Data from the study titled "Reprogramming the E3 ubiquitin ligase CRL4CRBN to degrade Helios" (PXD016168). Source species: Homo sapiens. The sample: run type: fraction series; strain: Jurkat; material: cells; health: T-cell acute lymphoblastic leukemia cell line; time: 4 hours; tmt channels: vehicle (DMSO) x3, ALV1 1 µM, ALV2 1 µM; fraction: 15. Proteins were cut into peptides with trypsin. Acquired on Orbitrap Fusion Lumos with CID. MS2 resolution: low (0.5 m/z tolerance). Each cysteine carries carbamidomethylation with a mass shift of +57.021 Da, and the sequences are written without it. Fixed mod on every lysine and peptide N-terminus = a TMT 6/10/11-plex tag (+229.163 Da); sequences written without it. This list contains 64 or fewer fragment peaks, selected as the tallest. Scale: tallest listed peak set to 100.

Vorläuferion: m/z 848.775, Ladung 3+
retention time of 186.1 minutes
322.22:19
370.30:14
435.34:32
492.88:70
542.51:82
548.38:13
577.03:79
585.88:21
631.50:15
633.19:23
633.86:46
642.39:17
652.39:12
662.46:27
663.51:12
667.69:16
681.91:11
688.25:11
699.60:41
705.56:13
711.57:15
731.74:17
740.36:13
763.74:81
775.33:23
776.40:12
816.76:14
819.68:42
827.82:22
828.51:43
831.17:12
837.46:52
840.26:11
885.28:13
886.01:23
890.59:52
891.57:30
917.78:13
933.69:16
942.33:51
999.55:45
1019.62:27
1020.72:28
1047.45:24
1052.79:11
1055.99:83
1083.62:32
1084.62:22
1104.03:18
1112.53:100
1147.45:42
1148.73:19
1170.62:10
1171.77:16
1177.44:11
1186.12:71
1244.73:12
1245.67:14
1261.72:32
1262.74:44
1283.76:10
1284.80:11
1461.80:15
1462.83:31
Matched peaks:
y2 322.22
y3 435.34
y4 548.38
y5 662.46
y7 890.59
y8 1019.62
y10 1261.72
y10++ 631.50
y11++ 688.25
y12 1461.80
y12++ 731.74
b4 652.39
b5++ 370.30
b7++ 492.88
b8 1083.62
b8++ 542.51
b9 1170.62
b9++ 585.88
b10 1283.76
b10++ 642.39
b11++ 699.60
b12++ 763.74
b13++ 827.82
b15++ 942.33
b17++ 1055.99
b18++ 1112.53
y10-NH3 1244.73
y5 isotope 663.51
y7 isotope 891.57
b8 isotope 1084.62
Best candidate: GHLDSMNVSLNQEDLNLLFR (confident, 99%)
Modifications: only the fixed ones
Formula: C107[13C]4H179N30[15N]O35S
Monoisotopic mass: 2543.3005 Da
Share of listed intensity explained: 53%
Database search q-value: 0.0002
Protein match: Intermembrane lipid transfer protein VPS13C (VPS13C, Q709C8)
Residues: 1346-1365
Species: Homo sapiens
Precursor neutral mass: 2543.303 Da